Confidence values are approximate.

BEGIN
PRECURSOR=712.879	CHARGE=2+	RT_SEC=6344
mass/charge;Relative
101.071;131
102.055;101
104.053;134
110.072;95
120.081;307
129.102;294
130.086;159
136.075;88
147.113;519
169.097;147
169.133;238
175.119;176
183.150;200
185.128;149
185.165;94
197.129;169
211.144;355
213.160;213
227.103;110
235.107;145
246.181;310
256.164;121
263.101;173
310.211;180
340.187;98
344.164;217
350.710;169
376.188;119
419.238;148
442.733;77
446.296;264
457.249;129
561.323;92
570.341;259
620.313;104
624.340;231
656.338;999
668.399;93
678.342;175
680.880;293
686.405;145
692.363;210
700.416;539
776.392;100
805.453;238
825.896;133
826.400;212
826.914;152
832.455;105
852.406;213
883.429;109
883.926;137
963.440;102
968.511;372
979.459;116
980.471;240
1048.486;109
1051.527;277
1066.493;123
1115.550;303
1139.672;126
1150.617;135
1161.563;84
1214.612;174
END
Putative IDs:
- LPVM(+15.99)YLMDSIVK: confident
Modifications: oxidation on M4
Matched intensity: 57%
Protein match: Pre-mRNA cleavage complex 2 protein Pcf11 (PCF11, O94913)
Location: 71-82
Protein's organism: Homo sapiens
Order not shown by the fragments: none
Annotated peaks: [(104.053, "Imm-M"), (129.102, "y1-H2O"), (130.086, "y1-NH3"), (136.075, "Imm-Y"), (147.113, "y1"), (169.133, "int(PV-CO)"), (183.150, "a2"), (185.165, "int(IV-CO)"), (197.129, "int(PV)"), (211.144, "b2"), (213.160, "int(IV)"), (246.181, "y2"), (310.211, "b3"), (344.164, "int(PVM(+15.99))"), (446.296, "y4"), (457.249, "b4"), (561.323, "y5"), (620.313, "b5"), (624.340, "y11-CH4SO^2"), (656.338, "y11^2"), (680.880, "precursor-CH4SO^2"), (692.363, "y6"), (805.453, "y7"), (968.511, "y8"), (979.459, "b8"), (1048.486, "b9-H2O"), (1066.493, "b9"), (1115.550, "y9"), (1150.617, "y10-CH4SO"), (1161.563, "b10-H2O"), (1214.612, "y10")]
Likely co-fragmented peptide: IAAVEALC(+57.02)M(+15.99)LAQSSPSFAEK [z=3] - b2 185.128, b3 256.164, b7 668.399, y6 678.342, y8 852.406, y9 980.471

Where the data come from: Sample: Homo sapiens. The sample: strain: U2OS; treatment: hydroxyurea; time: 2 h; extract: His10-SUMO-2 conjugate purification (denaturing). Proteolysis: trypsin. The technique used to fragment the peptides was HCD.